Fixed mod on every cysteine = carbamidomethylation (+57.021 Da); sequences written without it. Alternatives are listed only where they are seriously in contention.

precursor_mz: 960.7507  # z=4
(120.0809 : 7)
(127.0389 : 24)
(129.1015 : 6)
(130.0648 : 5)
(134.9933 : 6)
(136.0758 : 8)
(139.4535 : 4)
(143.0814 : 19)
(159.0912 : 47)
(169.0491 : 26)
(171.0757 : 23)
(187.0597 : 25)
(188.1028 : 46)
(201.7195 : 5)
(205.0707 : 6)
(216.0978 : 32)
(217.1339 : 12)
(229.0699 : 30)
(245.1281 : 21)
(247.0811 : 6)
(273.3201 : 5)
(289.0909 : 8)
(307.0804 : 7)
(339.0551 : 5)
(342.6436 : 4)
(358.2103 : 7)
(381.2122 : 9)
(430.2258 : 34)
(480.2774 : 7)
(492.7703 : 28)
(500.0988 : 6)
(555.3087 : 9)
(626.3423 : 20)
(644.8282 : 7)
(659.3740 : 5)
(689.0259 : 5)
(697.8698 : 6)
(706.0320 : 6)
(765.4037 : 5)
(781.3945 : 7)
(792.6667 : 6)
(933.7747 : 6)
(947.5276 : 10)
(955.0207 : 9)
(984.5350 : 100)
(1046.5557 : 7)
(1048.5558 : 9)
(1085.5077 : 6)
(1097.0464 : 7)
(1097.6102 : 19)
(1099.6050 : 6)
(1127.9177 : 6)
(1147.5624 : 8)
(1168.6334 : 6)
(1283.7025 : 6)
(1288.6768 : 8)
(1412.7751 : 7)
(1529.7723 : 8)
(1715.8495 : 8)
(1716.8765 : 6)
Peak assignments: [(430.2258, "y4"), (659.3740, "y6"), (984.5350, "y9"), (492.7703, "y9²⁺"), (1097.6102, "y10"), (1283.7025, "y11"), (955.0207, "y17²⁺"), (1168.6334, "y20²⁺"), (216.0978, "b2"), (129.1015, "y1-H2O"), (697.8698, "y12-NH3²⁺"), (188.1028, "a2"), (217.1339, "int(PF-CO)"), (245.1281, "int(PF)"), (358.2103, "int(PFL)"), (555.3087, "int(PEVTK)"), (120.0809, "Imm-F"), (136.0758, "Imm-Y"), (159.0912, "Imm-W")]
Assignment: NTPFLYDLVMTHALQWPSLTVQWLPEVTKPEGK isolated at M+1
Probability: 0.90
Matched intensity: 51%; Cleavages seen: 8 of 32; Species: Homo sapiens; Stretches of unproven order: N1-T2, P3-A13, L14-W16, P17-Q22, P25-V27, T28-K29, P30-K33

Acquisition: This one is from Homo sapiens. Experimental condition: strain: HEK293; material: cells; method: affinity purification LC-MS/MS, Q Exactive. Digestion protease: trypsin. Fragmented by HCD.